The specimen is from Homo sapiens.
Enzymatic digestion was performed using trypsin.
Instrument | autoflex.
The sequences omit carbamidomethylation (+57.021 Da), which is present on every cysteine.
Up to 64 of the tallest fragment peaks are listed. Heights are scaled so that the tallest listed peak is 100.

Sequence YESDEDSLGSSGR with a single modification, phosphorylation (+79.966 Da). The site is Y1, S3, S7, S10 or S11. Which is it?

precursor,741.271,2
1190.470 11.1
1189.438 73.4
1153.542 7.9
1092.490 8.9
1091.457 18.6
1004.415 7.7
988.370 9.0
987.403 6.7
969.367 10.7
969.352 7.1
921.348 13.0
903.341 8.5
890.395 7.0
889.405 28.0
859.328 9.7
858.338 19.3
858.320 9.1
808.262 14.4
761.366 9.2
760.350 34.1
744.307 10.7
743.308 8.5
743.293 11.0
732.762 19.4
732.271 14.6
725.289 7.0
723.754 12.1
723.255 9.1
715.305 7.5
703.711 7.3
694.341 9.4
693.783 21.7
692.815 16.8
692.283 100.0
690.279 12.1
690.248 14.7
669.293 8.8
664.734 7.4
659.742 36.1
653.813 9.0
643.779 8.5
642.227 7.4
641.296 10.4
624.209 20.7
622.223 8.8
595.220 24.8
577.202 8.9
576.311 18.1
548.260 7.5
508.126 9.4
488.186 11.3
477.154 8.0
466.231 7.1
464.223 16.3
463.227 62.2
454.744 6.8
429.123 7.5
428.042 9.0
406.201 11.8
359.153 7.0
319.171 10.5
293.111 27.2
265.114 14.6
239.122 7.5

It is on S7, making the peptide YESDEDS[+79.9663]LGSSGR. Agreement with y4 at 406.201, y5 at 463.227 and y6 at 576.311 is found for S7 but not for S10. The observation of b5 at 624.209, y7 at 743.308 and y8 at 858.338 is consistent with S7 and inconsistent with S3. Ion evidence (y4 at 406.201, y5 at 463.227 and y6 at 576.311) fits S7, not S11.

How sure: high, 99%
Peak assignments: 319.171 = y3, 406.201 = y4, 463.227 = y5, 576.311 = y6, 743.308 = y7, 858.338 = y8, 1189.438 = y11, 595.220 = y11²⁺, 659.742 = y12²⁺, 293.111 = b2, 624.209 = b5, 725.289 = y7-H2O, 760.350 = y8-H3PO4, 889.405 = y9-H3PO4, 969.367 = y9-H2O, 1004.415 = y10-H3PO4, 1091.457 = y11-H3PO4, 477.154 = b4-H2O, 808.262 = b7-H3PO4, 921.348 = b8-H3PO4, 265.114 = a2, 692.283 = precursor-H3PO4²⁺, 732.271 = precursor-H2O²⁺, 732.762 = precursor-NH3²⁺